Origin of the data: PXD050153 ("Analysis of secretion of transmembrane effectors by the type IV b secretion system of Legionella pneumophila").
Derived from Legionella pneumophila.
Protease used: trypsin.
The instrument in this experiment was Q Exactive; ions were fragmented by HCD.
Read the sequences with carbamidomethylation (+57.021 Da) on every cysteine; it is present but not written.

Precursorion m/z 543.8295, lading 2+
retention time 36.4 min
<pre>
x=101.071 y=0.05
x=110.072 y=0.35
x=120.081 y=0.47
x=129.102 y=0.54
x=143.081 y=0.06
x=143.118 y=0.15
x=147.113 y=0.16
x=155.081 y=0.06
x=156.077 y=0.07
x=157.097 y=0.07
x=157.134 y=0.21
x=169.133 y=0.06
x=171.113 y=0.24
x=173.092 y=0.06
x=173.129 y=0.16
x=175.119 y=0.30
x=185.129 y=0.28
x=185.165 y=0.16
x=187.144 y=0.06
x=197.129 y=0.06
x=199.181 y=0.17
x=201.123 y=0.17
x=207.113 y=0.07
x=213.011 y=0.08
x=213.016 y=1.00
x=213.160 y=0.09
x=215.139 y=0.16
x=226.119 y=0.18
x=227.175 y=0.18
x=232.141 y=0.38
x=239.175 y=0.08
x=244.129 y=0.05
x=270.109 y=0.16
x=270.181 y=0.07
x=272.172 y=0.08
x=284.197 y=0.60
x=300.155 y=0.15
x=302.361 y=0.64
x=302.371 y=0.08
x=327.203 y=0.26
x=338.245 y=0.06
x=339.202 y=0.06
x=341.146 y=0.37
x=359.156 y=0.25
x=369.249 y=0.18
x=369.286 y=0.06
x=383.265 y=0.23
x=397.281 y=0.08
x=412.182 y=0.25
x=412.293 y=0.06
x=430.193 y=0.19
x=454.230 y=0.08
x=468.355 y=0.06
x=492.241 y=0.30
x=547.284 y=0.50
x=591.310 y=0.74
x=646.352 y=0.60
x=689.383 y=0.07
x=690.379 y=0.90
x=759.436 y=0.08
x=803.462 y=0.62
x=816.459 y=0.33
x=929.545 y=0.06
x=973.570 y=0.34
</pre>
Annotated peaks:
175.119: y1 +R
492.241: y4 +TTD
591.310: y5 +V
690.379: y6 +V
803.462: y7 +I
973.570: y9 +GI
171.113: b2 +IG
284.197: b3 +I
397.281: b4 +I
143.118: a2
369.286: a4
383.265: int. GIIV
Candidate: IGIIVVTTDR
Chance of being right: 99%
Modifications: none
Calculated monoisotopic mass: 1085.6445 Da
Mass error: -0.0 ppm
Protein match: ATP synthase gamma chain (atpG, Q5ZRA0)
Location: 76-85
Species: Legionella pneumophila
Precursor neutral mass: 1085.644 Da
Stretches of unproven order: T7-D9
Likely interfering peptide: GVLGIVSIDGR (2+), giving b2 157.097, y2 232.141, b3 270.181, b4 327.203, y5 547.284, y6 646.352, y7 759.436, y8 816.459, y9 929.545